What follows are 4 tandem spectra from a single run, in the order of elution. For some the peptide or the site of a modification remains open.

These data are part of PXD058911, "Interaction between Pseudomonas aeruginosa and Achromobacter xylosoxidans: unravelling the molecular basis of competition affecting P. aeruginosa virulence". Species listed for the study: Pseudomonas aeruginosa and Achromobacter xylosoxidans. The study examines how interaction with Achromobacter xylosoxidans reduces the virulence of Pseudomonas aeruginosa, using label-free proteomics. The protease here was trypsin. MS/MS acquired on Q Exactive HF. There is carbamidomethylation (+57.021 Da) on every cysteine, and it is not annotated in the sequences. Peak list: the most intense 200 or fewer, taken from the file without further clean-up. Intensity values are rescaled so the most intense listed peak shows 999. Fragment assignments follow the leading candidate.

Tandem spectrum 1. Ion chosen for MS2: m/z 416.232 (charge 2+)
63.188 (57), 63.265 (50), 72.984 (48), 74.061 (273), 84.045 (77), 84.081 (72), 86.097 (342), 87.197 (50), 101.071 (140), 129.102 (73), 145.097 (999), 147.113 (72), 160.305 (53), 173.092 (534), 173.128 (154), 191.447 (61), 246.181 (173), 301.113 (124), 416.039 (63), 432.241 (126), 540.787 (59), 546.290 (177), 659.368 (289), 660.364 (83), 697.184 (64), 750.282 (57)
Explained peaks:
* 147.113 = y1 +K
* 246.181 = y2 +V
* 432.241 = y4 +GE
* 546.290 = y5 +N
* 659.368 = y6 +L
* 173.092 = b2 +TA
* 129.102 = y1-H2O
* 74.061 = a1
* 145.097 = a2
* 301.113 = int. NGE
* 84.045 = Imm-E-H2O
* 84.081 = Imm-K-NH3
* 86.097 = Imm-L/I
Best candidate: TALNGEVK (0.90)

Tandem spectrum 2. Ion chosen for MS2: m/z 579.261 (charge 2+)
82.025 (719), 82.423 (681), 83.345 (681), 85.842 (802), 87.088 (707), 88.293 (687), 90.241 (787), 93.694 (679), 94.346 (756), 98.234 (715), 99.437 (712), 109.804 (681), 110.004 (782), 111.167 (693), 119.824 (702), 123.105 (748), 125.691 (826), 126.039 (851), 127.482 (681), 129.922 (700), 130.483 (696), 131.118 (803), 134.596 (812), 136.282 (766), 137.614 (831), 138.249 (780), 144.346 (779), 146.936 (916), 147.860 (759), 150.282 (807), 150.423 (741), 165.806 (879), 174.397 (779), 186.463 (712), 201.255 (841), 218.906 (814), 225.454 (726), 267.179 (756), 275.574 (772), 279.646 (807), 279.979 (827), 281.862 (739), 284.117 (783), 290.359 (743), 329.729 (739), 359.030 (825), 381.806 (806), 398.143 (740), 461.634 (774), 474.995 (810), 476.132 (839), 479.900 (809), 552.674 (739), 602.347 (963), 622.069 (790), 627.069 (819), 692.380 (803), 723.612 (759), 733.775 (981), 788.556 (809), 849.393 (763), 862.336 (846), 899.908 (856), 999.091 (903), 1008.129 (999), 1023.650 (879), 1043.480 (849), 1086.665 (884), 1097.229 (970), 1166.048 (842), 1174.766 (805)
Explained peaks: -
Best candidate: unassigned

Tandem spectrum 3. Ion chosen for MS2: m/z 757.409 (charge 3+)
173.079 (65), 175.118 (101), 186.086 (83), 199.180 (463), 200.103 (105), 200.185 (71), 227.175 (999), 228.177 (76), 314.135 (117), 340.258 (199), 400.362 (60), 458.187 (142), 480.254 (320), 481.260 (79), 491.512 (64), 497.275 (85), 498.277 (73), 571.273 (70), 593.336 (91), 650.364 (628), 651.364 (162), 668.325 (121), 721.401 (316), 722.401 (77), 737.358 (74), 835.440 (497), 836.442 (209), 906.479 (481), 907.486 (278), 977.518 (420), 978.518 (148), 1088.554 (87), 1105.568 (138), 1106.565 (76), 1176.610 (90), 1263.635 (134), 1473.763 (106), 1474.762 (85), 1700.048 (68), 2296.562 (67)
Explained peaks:
* 175.118 = y1 +R
* 480.254 = y4 +SFA
* 593.336 = y5 +I
* 650.364 = y6 +G
* 721.401 = y7 +A
* 835.440 = y8 +N
* 906.479 = y9 +A
* 977.518 = y10 +A
* 1105.568 = y11 +Q
* 1176.610 = y12 +A
* 1263.635 = y13 +S
* 1473.763 = y15 +PL
* 227.175 = b2 +IL
* 340.258 = b3 +I
* 1088.554 = y11-NH3
* 199.180 = a2
* 186.086 = int. AN
* 200.103 = int. AQ
* 314.135 = int. PTD
* 458.187 = int. PTDGS
* 200.185 = a2 13C
* 228.177 = b2 13C
* 481.260 = y4 13C
* 651.364 = y6 13C
* 722.401 = y7 13C
* 836.442 = y8 13C
* 907.486 = y9 13C
* 978.518 = y10 13C
* 1106.565 = y11 13C
* 1474.762 = y15 13C
Best candidate: ILIPTDGSPLSAQAANAGISFAR (0.99)

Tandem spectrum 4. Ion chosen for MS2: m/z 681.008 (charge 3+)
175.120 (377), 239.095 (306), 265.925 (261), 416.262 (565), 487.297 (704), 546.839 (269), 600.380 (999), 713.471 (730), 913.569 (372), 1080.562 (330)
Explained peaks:
* 175.120 = y1 +R
* 416.262 = y4 +GIA
* 487.297 = y5 +A
* 600.380 = y6 +I
* 713.471 = y7 +I
* 913.569 = y9 +SL
Best candidate: IM(ox)ETADSFGCSLIIAGIAR (0.90)